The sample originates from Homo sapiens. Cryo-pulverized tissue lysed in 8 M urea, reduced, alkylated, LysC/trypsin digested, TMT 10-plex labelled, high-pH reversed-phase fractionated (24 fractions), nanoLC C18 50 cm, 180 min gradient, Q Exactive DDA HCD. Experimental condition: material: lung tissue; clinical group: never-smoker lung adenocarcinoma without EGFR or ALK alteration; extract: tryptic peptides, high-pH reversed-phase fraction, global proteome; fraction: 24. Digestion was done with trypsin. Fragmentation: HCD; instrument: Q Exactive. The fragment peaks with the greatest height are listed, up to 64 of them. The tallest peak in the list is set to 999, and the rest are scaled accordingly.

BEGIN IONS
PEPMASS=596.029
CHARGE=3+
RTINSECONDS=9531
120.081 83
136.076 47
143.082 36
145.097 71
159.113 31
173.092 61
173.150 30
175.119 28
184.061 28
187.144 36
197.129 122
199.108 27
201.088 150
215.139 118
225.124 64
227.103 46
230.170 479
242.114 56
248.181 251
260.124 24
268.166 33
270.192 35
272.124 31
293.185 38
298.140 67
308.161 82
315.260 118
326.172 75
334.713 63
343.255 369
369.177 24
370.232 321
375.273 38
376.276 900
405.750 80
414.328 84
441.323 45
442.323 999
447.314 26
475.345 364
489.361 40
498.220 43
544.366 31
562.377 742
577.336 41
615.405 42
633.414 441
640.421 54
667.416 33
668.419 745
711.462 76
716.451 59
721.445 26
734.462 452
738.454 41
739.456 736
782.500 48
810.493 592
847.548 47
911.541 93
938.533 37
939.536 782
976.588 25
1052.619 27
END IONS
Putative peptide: [+229.1629]-LVPEAAEITASVK[+229.1629]
P(correct): 99%
Alternatives: nothing close
Theoretical neutral mass: 1785.0653 Da | Intensity explained: 87% | Protein match: Protein RUFY3 (RUFY3, Q7L099) | Protein positions: 139-151 | Species: Homo sapiens | Residues whose order the peaks leave open: P3-E4
Assigned peaks: 442.32 is b2, 376.28 is y1, 939.54 is b7, 668.42 is b4, 562.38 is y3, 739.46 is b5, 810.49 is b6, 230.17 is whole tag, 734.46 is y5, 633.41 is y4, 343.26 is b1, 475.35 is y2, 201.09 is int. EA, 197.13 is int. VP, 215.14 is int. IT, 315.26 is a1, 911.54 is a7, 414.33 is a2, 308.16 is int. VPE-H2O, 711.46 is a5, 326.17 is int. VPE, 145.10 is int. TA-CO, 298.14 is int. PEA, 173.09 is int. TA, 716.45 is y5-H2O, 242.11 is int. TAS-H2O, 640.42 is a4, 782.50 is a6, 847.55 is y6, 227.10 is int. PE, 498.22 is int. PEAAE, 615.41 is y4-H2O, 143.08 is int. AA, 187.14 is int. IT-CO, 272.12 is int. EAA, 544.37 is y3-H2O, 199.11 is int. PE-CO, 1052.62 is b8, 721.45 is b5-H2O, 976.59 is y7, 260.12 is int. TAS, 369.18 is int. PEAA